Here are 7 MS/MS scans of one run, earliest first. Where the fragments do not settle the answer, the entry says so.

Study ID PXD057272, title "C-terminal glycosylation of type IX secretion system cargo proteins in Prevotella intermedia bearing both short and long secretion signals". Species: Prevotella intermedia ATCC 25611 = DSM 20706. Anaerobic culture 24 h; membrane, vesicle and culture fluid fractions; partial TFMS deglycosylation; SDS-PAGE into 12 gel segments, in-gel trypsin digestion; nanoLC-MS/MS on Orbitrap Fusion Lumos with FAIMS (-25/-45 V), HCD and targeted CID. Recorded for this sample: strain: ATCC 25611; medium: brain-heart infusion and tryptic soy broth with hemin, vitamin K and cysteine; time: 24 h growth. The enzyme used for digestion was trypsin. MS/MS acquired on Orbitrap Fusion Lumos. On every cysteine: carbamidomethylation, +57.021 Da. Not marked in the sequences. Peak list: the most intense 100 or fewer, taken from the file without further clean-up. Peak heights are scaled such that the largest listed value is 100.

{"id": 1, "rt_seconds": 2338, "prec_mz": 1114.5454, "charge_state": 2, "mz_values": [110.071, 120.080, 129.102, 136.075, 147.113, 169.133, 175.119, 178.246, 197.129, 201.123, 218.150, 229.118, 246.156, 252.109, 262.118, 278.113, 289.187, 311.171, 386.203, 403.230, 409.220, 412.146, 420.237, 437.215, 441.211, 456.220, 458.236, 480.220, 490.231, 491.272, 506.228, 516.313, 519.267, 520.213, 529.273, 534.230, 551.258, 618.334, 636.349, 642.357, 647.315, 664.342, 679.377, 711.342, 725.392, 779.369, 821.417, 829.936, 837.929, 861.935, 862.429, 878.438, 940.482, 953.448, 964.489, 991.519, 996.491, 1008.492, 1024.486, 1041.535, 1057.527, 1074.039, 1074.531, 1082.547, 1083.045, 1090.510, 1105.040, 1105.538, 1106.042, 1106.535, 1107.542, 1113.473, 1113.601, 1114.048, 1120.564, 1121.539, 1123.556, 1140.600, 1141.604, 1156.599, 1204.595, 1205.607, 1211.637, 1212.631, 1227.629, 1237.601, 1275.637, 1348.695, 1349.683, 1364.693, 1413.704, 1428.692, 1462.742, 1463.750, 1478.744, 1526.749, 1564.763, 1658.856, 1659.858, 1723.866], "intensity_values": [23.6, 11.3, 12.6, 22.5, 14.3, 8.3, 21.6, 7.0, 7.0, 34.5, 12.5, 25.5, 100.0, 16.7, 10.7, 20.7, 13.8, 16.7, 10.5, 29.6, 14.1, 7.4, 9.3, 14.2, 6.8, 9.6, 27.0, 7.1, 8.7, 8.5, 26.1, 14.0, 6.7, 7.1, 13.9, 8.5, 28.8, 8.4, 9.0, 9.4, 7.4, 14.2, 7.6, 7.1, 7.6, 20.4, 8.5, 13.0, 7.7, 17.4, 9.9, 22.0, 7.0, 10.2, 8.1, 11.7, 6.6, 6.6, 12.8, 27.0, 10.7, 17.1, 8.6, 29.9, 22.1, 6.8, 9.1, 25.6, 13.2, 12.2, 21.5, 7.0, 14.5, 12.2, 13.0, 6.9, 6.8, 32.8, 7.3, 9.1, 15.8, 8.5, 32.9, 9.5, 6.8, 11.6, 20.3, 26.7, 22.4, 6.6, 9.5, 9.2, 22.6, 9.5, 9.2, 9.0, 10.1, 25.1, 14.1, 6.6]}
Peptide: unidentified

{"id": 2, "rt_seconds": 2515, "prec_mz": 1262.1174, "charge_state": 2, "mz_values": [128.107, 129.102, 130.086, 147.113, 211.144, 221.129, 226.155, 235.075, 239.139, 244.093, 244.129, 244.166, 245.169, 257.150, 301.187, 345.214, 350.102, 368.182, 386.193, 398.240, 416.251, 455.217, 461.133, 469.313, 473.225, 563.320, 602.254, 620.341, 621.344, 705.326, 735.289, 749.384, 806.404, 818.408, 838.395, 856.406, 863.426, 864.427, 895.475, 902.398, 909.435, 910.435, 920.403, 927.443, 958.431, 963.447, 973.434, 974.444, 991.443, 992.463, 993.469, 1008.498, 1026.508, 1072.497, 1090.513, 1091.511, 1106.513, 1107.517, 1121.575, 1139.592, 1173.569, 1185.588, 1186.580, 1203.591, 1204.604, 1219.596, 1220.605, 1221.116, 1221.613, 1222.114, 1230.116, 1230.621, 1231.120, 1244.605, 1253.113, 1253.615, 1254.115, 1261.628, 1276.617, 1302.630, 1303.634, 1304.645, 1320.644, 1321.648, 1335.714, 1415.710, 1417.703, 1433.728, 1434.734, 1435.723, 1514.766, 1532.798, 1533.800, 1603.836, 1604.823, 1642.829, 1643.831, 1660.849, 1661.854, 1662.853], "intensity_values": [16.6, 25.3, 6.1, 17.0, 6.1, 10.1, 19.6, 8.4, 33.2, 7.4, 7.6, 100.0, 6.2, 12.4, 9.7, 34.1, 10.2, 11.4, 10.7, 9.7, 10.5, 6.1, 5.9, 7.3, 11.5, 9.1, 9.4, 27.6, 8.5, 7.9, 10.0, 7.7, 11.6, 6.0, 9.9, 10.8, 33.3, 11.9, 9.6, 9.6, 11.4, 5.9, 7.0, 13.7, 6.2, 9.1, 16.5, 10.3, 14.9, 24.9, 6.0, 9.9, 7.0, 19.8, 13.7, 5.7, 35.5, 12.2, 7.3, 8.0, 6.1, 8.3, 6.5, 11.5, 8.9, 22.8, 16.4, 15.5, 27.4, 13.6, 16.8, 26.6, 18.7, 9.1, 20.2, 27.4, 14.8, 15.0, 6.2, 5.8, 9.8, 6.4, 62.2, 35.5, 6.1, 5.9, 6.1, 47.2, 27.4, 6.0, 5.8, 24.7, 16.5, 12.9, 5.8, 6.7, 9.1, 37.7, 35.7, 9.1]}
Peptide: [Acetyl]-ITESM[Oxidation]DKGAVITLNEGGEGFATPK
Certainty: probable, 90%
Competing matches: none
Molecular formula: C108H175N27O40S
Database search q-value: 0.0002
Peak labels:
ion	m/z
y(2)	244.166
y(13)	1320.644
y(14)	1433.728
y(17)	1660.849
y(17) 13C	1661.854
y(11)	1106.513
y(13) 13C	1321.648
y(3)	345.214
y(9)	863.426
b(2)-H2O	239.139
y(6)	620.341
precursor-H2O++ 13C	1253.615
y(14) 13C	1434.734
precursor-CH4SO++ 13C	1230.621
y(1)-H2O	129.102
y(10)	992.463
y(15)	1532.798
y(12)	1219.596
precursor-H2O++	1253.113
b(10)-H2O	1072.497
y(2)-H2O	226.155
precursor-CH4SO++ 13C2	1231.120
y(1)	147.113
precursor-CH4SO++	1230.116
a(1)	128.107
b(9)-H2O	973.434
y(15) 13C	1533.800
y(12) 13C	1220.605
b(9)	991.443
precursor-H2O++ 13C2	1254.115
b(9)-CH4SO	927.443
b(10)	1090.513
y(16)	1603.836
b(2)	257.150
y(11) 13C	1107.517
y(9) 13C	864.427
y(8)	806.404
b(4)	473.225
b(11)	1203.591
b(3)-H2O	368.182
b(8)-CH4SO	856.406
b(3)	386.193
y(4)	416.251
b(9)-H2O 13C	974.444
int SM[Oxidation]D	350.102
b(6)	735.289
y(4)-H2O	398.240
b(8)-H2O	902.398
b(5)-H2O	602.254
y(17)-NH3	1643.831
a(9)	963.447
y(17) 13C2	1662.853
y(5)	563.320
b(11) 13C	1204.604
y(6) 13C	621.344
int SM[Oxidation]	235.075
b(11)-H2O	1185.588
b(11)-CH4SO	1139.592
y(7)	749.384
int DK	244.129
int NE	244.093
b(8)	920.403
b(10)-CH4SO	1026.508
y(2) 13C	245.169
y(1)-NH3	130.086
b(4)-H2O	455.217
y(10) 13C	993.469
y(14)-H2O	1415.710
y(13)-H2O	1302.630
b(10) 13C	1091.511

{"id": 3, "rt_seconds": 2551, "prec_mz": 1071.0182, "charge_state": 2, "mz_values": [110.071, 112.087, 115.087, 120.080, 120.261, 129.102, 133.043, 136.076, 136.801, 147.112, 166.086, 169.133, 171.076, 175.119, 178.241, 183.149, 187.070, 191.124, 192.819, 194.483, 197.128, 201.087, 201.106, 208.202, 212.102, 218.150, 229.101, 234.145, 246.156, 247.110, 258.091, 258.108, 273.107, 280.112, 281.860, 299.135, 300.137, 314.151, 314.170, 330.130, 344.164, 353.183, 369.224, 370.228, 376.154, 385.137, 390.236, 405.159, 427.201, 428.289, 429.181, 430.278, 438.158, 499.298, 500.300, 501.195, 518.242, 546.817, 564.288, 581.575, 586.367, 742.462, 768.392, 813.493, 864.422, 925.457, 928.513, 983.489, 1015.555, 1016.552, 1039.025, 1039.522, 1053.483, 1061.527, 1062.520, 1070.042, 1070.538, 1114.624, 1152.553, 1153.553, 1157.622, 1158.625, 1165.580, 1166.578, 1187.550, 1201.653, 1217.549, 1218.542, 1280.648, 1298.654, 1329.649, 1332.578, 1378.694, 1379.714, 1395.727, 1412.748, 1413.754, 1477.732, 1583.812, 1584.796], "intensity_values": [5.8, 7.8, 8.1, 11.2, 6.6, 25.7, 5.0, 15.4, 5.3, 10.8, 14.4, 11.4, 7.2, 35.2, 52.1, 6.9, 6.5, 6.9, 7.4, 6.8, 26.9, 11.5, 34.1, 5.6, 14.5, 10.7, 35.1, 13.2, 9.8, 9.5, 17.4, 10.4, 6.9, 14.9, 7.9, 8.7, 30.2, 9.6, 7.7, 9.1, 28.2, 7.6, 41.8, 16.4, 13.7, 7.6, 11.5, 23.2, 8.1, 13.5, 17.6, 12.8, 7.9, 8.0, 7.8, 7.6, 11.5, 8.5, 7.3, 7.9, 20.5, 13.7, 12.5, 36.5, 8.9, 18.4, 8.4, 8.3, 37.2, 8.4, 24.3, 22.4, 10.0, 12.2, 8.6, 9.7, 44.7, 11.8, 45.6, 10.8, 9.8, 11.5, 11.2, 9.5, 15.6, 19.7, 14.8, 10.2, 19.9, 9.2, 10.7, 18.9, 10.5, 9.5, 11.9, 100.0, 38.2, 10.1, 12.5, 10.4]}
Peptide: [Delta:H(2)C(2)]-AMAEEGNPNSVSDAGVGVLAAR
Certainty: probable, 85%
Competing matches: none
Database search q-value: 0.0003
Peak labels:
ion	m/z
y(15)	1412.748
y(15) 13C	1413.754
y(11)	1015.555
y(9)	813.493
y(1)	175.119
b(2)	229.101
a(2)	201.106
b(3)	300.137
y(6)	586.367
y(13)	1201.653
b(4)	429.181
y(8)	742.462
y(4)	430.278
y(17)	1583.812
y(15)-NH3	1395.727
y(12)	1114.624
y(2)	246.156
int AEE	330.130
int PNS	299.135
y(11) 13C	1016.552
y(10)	928.513
immonium R-NH3	112.087

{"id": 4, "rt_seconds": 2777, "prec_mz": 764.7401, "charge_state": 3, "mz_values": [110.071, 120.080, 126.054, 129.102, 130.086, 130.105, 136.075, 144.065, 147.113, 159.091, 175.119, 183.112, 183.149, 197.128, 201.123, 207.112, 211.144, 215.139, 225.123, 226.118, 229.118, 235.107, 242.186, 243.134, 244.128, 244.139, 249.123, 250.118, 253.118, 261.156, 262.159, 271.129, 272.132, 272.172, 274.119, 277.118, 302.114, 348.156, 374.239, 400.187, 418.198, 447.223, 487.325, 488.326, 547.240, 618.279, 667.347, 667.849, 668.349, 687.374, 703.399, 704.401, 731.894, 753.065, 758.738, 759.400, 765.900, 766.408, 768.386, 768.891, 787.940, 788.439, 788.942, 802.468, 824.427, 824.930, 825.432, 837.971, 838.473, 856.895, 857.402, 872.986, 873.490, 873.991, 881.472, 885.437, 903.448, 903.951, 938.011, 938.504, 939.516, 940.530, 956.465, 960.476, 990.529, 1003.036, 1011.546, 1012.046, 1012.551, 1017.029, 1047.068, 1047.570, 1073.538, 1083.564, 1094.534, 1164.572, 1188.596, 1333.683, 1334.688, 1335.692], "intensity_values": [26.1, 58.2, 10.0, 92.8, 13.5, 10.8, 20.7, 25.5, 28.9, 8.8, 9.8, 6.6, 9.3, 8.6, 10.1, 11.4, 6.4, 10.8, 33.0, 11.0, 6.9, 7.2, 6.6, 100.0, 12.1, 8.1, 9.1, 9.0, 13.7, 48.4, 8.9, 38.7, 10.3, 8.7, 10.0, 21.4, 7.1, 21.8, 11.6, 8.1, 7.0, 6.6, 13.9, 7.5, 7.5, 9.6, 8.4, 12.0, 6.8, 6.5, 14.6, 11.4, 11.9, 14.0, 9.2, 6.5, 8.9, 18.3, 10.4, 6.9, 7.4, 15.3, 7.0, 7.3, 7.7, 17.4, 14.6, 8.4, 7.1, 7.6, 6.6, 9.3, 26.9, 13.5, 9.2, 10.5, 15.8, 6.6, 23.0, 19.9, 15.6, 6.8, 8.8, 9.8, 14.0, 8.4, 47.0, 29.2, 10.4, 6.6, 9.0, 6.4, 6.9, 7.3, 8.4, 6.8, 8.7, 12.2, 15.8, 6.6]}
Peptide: [Carbamyl]-EVFEAVLKHEQHVTDLINK
Certainty: uncertain, 50%
Competing matches: none
Peak labels:
ion	m/z
y(1)-H2O	129.102
immonium F	120.080
y(2)	261.156
y(1)	147.113
immonium H	110.071
int FEA	348.156
b(15)++	903.448
y(11) 13C	1334.688
y(6)	703.399
y(4)	487.325
y(1)-NH3	130.086
y(11)	1333.683
a(2)	244.128
y(11)++ 13C	667.849
y(3)	374.239
y(6) 13C	704.401
y(1)-H2O 13C	130.105
y(15)++	872.986
precursor-H2O+++	758.738
y(2) 13C	262.159
y(11)++	667.347
y(4) 13C	488.326
y(13)++	787.940
y(7)	802.468
b(18)++	1073.538
y(11)++ 13C2	668.349
y(11) 13C2	1335.692
int VFEA	447.223
b(15)++ 13C	903.951

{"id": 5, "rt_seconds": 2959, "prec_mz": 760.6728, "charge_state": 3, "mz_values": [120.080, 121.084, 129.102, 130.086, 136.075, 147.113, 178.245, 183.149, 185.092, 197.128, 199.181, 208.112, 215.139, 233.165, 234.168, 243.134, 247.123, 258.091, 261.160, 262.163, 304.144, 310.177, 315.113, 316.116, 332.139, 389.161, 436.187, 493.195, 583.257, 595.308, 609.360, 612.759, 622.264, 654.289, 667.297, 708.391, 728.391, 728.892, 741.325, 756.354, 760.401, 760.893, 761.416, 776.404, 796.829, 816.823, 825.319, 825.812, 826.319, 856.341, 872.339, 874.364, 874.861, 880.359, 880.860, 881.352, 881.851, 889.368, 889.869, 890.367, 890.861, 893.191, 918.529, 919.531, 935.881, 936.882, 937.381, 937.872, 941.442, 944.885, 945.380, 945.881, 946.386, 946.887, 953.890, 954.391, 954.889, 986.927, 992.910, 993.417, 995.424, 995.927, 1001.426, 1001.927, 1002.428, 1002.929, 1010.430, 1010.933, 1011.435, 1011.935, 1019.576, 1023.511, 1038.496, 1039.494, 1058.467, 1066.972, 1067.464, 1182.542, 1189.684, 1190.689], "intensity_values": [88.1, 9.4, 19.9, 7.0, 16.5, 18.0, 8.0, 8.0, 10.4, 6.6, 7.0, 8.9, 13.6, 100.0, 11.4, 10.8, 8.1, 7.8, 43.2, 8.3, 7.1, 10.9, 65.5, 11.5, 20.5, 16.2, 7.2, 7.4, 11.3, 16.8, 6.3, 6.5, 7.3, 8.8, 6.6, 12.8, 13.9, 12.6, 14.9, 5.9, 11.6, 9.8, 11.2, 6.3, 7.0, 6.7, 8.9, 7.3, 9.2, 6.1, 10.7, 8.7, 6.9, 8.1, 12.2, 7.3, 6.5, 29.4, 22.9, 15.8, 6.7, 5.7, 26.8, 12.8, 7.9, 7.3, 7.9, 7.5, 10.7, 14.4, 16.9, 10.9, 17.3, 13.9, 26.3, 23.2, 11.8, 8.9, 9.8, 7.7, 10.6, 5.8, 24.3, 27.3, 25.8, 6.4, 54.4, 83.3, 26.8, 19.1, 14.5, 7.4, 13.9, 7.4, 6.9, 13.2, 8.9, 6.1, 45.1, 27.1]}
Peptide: FILEGEEEIGSPSLSAFCEK and a calcium ion in place of two protons (+37.947 Da), position not fixed by the fragments
Certainty: probable, 90%
Competing matches: none
Peak labels:
ion	m/z
a(2)	233.165
immonium F	120.080
y(18)++ 13C	1010.933
y(18)++	1010.430
b(2)	261.160
y(16)++	889.368
y(18)-H2O++ 13C	1001.927
y(18)++ 13C2	1011.435
y(17)++	953.890
y(18)-H2O++ 13C2	1002.428
y(18)-H2O++	1001.426
y(17)++ 13C	954.391
y(16)++ 13C	889.869
y(1)-H2O	129.102
y(18)++ 13C3	1011.935
y(1)	147.113
y(17)-H2O++ 13C3	946.386
y(17)-H2O++ 13C	945.380
y(16)++ 13C2	890.367
y(6)	741.325
y(17)-H2O++	944.885
y(9)	1038.496
int LE-CO	215.139
y(19)++	1066.972
y(16)-NH3++	880.860
y(17)++ 13C2	954.889
a(2) 13C	234.168
y(4)	583.257
y(17)-H2O++ 13C2	945.881
int LE	243.134
y(8)	941.442
int SP	185.092
immonium F 13C	121.084
y(5)	654.289
b(2) 13C	262.163
y(16)-H2O++	880.359
y(9) 13C	1039.494
y(3)	436.187
y(1)-NH3	130.086
y(19)-NH3++	1058.467
y(16)++ 13C3	890.861
y(18)-H2O++ 13C3	1002.929
y(11)	1182.542
b(7)	856.341

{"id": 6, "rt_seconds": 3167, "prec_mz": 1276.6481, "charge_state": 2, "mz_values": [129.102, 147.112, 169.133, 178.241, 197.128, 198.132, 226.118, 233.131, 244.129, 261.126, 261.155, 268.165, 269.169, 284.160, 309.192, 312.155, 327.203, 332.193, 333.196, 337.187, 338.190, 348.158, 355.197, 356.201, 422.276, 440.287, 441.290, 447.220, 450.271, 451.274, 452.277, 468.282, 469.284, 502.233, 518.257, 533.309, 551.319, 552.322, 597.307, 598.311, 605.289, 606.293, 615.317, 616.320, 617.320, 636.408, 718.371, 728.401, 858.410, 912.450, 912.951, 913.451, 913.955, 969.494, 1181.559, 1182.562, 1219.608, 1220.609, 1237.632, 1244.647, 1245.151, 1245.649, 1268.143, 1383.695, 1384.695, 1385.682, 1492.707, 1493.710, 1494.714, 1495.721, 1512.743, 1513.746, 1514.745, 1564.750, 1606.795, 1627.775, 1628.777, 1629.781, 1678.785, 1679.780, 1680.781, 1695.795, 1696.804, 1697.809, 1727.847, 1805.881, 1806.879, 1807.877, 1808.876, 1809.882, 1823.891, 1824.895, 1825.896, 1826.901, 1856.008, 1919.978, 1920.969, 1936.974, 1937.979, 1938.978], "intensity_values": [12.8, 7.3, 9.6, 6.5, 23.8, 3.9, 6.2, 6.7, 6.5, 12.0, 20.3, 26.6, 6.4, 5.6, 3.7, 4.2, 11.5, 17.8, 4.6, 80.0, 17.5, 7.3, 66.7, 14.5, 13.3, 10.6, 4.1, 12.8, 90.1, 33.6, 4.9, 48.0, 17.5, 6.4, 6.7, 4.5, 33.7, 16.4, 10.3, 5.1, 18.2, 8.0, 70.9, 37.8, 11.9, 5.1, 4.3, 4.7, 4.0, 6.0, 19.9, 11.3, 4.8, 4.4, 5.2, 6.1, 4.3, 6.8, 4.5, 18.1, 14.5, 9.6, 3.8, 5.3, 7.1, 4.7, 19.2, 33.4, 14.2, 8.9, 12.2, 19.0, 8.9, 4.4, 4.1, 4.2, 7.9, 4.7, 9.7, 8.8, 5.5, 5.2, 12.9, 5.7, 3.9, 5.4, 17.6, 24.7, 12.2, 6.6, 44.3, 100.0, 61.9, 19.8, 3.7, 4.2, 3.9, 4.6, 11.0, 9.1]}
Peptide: [Carbamyl]-LGASLMIPVDEFNRFTISADANK
Certainty: outside chance, 35%
Competing matches: none
Peak labels:
ion	m/z
y(16)	1823.891
y(16)-NH3 13C	1807.877
y(2)	261.155
y(13) 13C	1513.746
y(6)	605.289
y(3)	332.193
y(16)-NH3	1806.879
a(1)	129.102
y(4)	447.220
y(16)-NH3 13C2	1808.876
y(13)	1512.743
y(13) 13C2	1514.745
y(6) 13C	606.293
y(14) 13C	1628.777
y(1)	147.112
y(12) 13C	1384.695
y(5)	518.257
y(16)-NH3 13C3	1809.882
y(2)-NH3	244.129
y(16)++	912.450
y(16)-H2O	1805.881
y(12)	1383.695
y(14) 13C2	1629.781
y(3) 13C	333.196
y(17)	1936.974
y(7)	718.371
y(11)-NH3	1219.608
y(14)	1627.775

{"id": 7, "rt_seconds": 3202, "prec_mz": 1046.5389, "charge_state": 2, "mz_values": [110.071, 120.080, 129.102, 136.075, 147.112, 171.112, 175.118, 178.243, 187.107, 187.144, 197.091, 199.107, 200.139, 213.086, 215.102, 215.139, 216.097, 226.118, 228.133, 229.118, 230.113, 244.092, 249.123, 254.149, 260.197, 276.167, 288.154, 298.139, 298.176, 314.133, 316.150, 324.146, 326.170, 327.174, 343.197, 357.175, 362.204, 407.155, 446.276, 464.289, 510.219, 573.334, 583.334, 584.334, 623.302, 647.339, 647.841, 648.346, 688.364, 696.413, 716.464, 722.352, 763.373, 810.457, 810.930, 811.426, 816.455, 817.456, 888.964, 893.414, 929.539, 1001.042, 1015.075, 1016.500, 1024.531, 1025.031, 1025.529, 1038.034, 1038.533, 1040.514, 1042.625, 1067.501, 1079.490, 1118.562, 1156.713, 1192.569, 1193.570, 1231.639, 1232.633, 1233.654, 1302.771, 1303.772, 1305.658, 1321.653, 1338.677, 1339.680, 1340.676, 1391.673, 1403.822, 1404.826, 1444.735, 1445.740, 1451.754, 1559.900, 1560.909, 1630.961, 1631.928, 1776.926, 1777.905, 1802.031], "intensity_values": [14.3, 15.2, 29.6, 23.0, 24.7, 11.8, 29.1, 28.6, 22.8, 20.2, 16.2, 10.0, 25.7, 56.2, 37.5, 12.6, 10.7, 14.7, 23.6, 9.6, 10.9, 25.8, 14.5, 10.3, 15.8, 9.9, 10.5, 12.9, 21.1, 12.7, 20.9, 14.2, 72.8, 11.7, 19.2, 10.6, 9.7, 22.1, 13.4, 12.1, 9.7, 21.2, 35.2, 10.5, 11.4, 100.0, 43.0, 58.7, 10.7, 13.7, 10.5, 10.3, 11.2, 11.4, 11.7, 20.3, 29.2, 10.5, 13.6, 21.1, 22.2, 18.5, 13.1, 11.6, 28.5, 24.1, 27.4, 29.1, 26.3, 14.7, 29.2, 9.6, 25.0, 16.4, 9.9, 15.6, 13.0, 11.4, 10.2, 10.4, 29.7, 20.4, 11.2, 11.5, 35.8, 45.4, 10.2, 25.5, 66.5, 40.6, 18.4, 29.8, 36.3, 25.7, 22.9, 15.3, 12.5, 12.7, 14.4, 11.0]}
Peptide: [Acetyl]-TATPDIIGQLDDNIHWIK
Certainty: probable, 85%
Competing matches: none
Molecular formula: C94H146N24O30
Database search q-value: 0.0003
Peak labels:
ion	m/z
int PDI	326.170
y(11) 13C	1339.680
b(2)	215.102
y(12)	1451.754
y(11)	1338.677
y(4)	583.334
y(1)-H2O	129.102
y(1)	147.112
a(2)	187.107
b(3)	316.150
b(2)-H2O	197.091
y(2)	260.197
y(8)	1040.514
immonium H	110.071
y(5)	696.413
y(15)++	888.964
y(3)	446.276
b(3)-H2O	298.139
y(15)	1776.926
int TPD	314.133
int PDI 13C	327.174
y(11)-NH3	1321.653
y(6)	810.457
b(6)-H2O	623.302
int QLD	357.175
y(4) 13C	584.334
a(3)	288.154
y(11) 13C2	1340.676
b(5)-H2O	510.219